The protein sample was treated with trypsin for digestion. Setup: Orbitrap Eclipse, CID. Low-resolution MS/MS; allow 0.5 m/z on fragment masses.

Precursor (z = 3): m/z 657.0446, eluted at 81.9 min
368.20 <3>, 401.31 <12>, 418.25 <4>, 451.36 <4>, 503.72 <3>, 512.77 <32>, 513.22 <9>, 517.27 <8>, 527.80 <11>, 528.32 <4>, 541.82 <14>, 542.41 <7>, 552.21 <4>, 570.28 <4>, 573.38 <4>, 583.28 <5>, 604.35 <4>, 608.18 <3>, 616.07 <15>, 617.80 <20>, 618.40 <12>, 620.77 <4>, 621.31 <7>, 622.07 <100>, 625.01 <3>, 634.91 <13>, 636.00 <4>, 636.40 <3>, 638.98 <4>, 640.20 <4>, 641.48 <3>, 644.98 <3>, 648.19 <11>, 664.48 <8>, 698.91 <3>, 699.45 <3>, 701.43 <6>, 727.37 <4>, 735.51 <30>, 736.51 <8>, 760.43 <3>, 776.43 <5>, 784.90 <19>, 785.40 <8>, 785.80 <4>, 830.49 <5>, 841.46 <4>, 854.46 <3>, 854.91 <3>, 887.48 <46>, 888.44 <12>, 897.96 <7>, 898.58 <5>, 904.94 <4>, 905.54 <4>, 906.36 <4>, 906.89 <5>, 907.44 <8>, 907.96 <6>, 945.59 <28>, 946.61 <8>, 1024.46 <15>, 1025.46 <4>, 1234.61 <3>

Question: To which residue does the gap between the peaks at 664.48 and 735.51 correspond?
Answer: For a gap of 71.03, the match is alanine (A), with residue mass 71.04.

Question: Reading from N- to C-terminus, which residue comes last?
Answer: That is arginine (R).

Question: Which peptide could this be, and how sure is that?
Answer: {"(tmtpro)-IVFAPLHGEQGDILR": 0.99}

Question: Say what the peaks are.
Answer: 887.48: y8, 512.77: y9^2, 735.51: b4, 945.59: b6, 617.80: y11^2, 784.90: b12^2, 1024.46: y9, 541.82: b7^2, 634.91: b9^2, 401.31: y3, 888.44: y8 isotope, 736.51: b4 isotope, 664.48: b3, 946.61: b6 isotope, 701.43: y6, 830.49: y7, 841.46: b13^2, 573.38: y5, 1025.46: y9 isotope, 418.25: b1, 636.40: a3, 698.91: b10^2, 1234.61: y11

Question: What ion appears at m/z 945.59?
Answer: m/z 945.59, ion b6, the first 6 residues (IVFAPL), charge 1+.

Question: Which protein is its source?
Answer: Transcriptional regulator, TetR family (KY5_0334c, A0A291Q187), residues 126 to 140.

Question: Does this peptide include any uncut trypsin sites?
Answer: None were missed.